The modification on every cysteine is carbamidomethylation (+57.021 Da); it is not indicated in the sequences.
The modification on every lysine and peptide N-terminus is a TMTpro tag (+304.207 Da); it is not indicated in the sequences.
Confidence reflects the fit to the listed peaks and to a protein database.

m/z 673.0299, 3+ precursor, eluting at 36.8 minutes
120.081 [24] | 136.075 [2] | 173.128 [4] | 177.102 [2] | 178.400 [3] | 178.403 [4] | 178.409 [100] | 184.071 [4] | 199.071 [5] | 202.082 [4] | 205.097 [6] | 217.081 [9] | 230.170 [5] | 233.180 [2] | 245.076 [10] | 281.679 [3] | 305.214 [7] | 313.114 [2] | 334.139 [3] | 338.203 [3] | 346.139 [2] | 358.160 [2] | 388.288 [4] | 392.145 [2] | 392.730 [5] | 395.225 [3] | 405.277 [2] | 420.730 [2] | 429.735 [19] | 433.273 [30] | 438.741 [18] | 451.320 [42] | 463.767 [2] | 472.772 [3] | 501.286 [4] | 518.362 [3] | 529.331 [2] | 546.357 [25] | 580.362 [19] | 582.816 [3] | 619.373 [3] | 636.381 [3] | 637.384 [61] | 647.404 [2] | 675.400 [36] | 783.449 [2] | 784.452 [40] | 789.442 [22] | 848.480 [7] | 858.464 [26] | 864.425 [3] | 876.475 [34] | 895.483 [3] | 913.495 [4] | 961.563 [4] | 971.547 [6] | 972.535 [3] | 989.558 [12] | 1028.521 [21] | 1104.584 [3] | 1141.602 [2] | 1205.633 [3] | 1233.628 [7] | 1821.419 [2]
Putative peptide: QLENSLN(deam)EFGEK
Conf.: near certain
Theoretical neutral mass: 2016.0661 Da; Explained intensity: 72%; Bond coverage: 11 of 11; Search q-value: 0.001; Species: Homo sapiens; Order not shown by the fragments: none
Peak identities: 120.081: immonium F; 177.102: internal FG-CO; 184.071: internal NS-H2O; 202.082: internal NS; 205.097: internal FG; 217.081: internal N(deam)E-CO; 245.076: internal N(deam)E; 281.679: y2-H2O++; 305.214: cleaved tag; 334.139: internal EFG; 358.160: internal LN(deam)E; 392.145: internal N(deam)EF; 392.730: y4++; 405.277: a1+; 433.273: b1+; 451.320: y1+; 518.362: a2+; 529.331: b2-NH3+; 546.357: b2+; 580.362: y2+; 619.373: y3-H2O+; 637.384: y3+; 647.404: a3+; 675.400: b3+; 784.452: y4+; 789.442: b4+; 848.480: a5+; 858.464: b5-H2O+; 876.475: b5+; 895.483: y5-H2O+; 913.495: y5+; 961.563: a6+; 971.547: b6-H2O+; 972.535: b6-NH3+; 989.558: b6+; 1028.521: y6+; 1104.584: b7+; 1141.602: y7+; 1205.633: a8+; 1233.628: b8+

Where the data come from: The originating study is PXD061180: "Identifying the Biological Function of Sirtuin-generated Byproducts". The biological source of the sample is Homo sapiens. Conditions of this sample: strain: HCT116; material: cell lysate; extract: soluble fraction after 48-58 °C heat gradient; multiplexed treatments: water control, O-acetyl-ADP-ribose, ADP-ribose, nicotinamide, NAD, AMP (1 mM each). Protease: trypsin. Acquisition details: instrument Orbitrap Fusion Lumos, fragmentation HCD.